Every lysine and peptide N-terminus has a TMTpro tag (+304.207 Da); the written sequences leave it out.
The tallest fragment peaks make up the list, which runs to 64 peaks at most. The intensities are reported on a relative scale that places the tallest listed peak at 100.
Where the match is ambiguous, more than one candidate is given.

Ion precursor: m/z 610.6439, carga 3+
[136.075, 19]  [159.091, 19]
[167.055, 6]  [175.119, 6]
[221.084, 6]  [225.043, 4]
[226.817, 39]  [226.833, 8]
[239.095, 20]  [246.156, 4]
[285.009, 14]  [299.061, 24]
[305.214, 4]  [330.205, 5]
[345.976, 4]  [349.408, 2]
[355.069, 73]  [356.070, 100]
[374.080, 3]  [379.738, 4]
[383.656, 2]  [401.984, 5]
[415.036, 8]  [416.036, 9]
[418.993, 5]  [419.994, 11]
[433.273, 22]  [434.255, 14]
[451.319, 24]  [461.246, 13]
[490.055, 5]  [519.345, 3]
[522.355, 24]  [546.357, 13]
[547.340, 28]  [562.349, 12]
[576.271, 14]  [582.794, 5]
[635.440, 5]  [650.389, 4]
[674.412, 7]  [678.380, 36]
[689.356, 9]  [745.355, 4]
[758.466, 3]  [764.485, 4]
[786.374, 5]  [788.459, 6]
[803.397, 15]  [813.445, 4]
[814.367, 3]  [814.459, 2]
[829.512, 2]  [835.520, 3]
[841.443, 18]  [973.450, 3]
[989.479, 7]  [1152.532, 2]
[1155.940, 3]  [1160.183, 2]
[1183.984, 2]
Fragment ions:
m/z 136.075: imm Y
m/z 159.091: imm W
m/z 175.119: y1
m/z 246.156: y2
m/z 305.214: tag ion
m/z 434.255: b1
m/z 461.246: y4
m/z 519.345: a2
m/z 547.340: b2
m/z 576.271: y5
m/z 650.389: a3
m/z 678.380: b3
m/z 689.356: y6
m/z 786.374: y7-NH3
m/z 803.397: y7
m/z 813.445: a4
m/z 841.443: b4
m/z 989.479: y8
m/z 1152.532: y9
Top candidate: ELMYWNLDNTAR
Confidence in the match: 99%
Formula: C75[13C]7H125N19[15N]2O24S | Monoisotopic mass: 1828.9103 Da | Share of listed intensity explained: 31% | Cleavages seen: 10 of 11 | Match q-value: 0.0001 | Precursor neutral mass: 1828.910 Da | Order not fixed by the main ion series: N9-T10
Probably mixed in: QLQNMNMAQLQAEIAK [z=4] - y1 451.319, y2 522.355, b2 546.357, y3 635.440, b3 674.412, y4 764.485, b4 788.459, y5 835.520

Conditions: Protein cleavage by trypsin. MS instrument: Orbitrap Fusion Lumos.